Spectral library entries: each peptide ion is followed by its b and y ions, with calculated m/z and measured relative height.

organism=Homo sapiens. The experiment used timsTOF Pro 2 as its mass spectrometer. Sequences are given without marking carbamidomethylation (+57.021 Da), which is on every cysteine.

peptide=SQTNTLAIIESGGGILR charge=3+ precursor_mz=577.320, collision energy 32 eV
317.146	22 [b3]
515.330	8 [y5]
532.236	39 [b5]
572.352	100 [y6]
659.383	43 [y7]
716.357	24 [b7]
788.426	57 [y8]
829.441	22 [b8]
901.510	38 [y9]
1014.594	30 [y10]

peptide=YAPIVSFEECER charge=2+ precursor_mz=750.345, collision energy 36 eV
544.313	54 [b5]
593.235	85 [y4]
722.277	51 [y5]
869.346	100 [y6]
956.378	64 [y7]
1055.446	76 [y8]

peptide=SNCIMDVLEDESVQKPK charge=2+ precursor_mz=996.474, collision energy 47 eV
244.166	61 [y2]
362.113	100 [b3]
372.261	100 [y3]
475.197	34 [b4]
500.319	64 [y4]
606.237	23 [b5]
686.420	50 [y6]
721.264	86 [b6]
815.462	31 [y7]
820.333	51 [b7]
930.489	51 [y8]
933.417	47 [b8]
1059.532	56 [y9]
1062.459	55 [b9]
1172.616	21 [y10]
1177.486	42 [b10]
1386.711	44 [y12]
1517.752	24 [y13]

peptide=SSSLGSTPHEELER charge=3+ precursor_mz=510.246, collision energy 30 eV
262.103	58 [b3]
304.162	27 [y2]
406.698	22 [y6²⁺]
417.246	47 [y3]
455.225	78 [y7²⁺]
505.749	45 [y8²⁺]
546.288	38 [y4]
549.265	70 [y9²⁺]
577.775	39 [y10²⁺]
620.289	46 [b7]
634.318	13 [y11²⁺]
675.331	44 [y5]
677.833	100 [y12²⁺]
717.341	42 [b8]
812.390	29 [y6]
909.442	57 [y7]

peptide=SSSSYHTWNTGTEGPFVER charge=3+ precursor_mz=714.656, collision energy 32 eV
304.162	14 [y2]
324.179	8 [y5²⁺]
352.690	35 [y6²⁺]
403.230	21 [y3]
417.211	3 [y7²⁺]
467.735	43 [y8²⁺]
546.770	21 [y10²⁺]
550.298	24 [y4]
576.241	27 [b10²⁺]
604.752	23 [b11²⁺]
647.351	100 [y5]
649.258	37 [b6]
655.276	23 [b12²⁺]
704.373	90 [y6]
719.797	35 [b13²⁺]
748.308	6 [b14²⁺]
750.305	17 [b7]
815.884	15 [y14²⁺]
833.415	2 [y7]
934.463	14 [y8]
936.385	14 [b8]
940.932	21 [y16²⁺]
984.424	24 [b18²⁺]
984.448	20 [y17²⁺]
991.484	24 [y9]
1050.427	12 [b9]
1092.532	19 [y10]
1151.475	23 [b10]
1208.497	12 [b11]
1309.544	5 [b12]
1438.587	9 [b13]

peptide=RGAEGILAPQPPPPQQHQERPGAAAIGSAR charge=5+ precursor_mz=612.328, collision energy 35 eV
349.203	32 [b7²⁺]
384.722	28 [b8²⁺]
390.210	27 [y4]
471.231	23 [b5]
497.277	19 [b10²⁺]
574.331	18 [y6]
584.315	100 [b6]
642.344	20 [y13²⁺]
645.368	13 [y7]
697.399	21 [b7]
710.874	22 [y14²⁺]
768.436	54 [b8]
773.426	23 [y9]
870.479	22 [y10]
887.459	31 [y17²⁺]
887.971	20 [b17²⁺]
935.985	38 [y18²⁺]
984.512	21 [y19²⁺]
993.548	30 [b10]
1033.038	25 [y20²⁺]

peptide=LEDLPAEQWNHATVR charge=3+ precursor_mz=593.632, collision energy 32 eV
243.134	24 [b2]
358.161	68 [b3]
375.235	20 [y3]
442.230	48 [y7²⁺]
446.272	27 [y4]
471.245	13 [b4]
506.260	49 [y8²⁺]
568.298	23 [b5]
570.781	44 [y9²⁺]
583.331	32 [y5]
606.299	39 [y10²⁺]
639.335	28 [b6]
654.826	100 [y11²⁺]
697.374	48 [y6]
711.368	39 [y12²⁺]
768.377	2 [b7]
768.881	63 [y13²⁺]
833.403	26 [y14²⁺]
883.453	33 [y7]
1011.512	15 [y8]
1140.554	20 [y9]
1211.592	17 [y10]
1308.644	15 [y11]

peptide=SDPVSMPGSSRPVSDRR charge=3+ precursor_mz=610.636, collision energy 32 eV
300.119	96 [b3]
486.219	100 [b5]
607.323	84 [y11²⁺]
617.260	70 [b6]
672.844	98 [y12²⁺]
716.360	16 [y13²⁺]
729.400	58 [y6]
765.894	96 [y14²⁺]
814.420	75 [y15²⁺]

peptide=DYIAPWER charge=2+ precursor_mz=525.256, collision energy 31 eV
279.098	29 [b2]
304.162	20 [y2]
392.182	25 [b3]
463.219	21 [b4]
490.241	28 [y3]
587.294	41 [y4]
658.331	100 [y5]
771.415	79 [y6]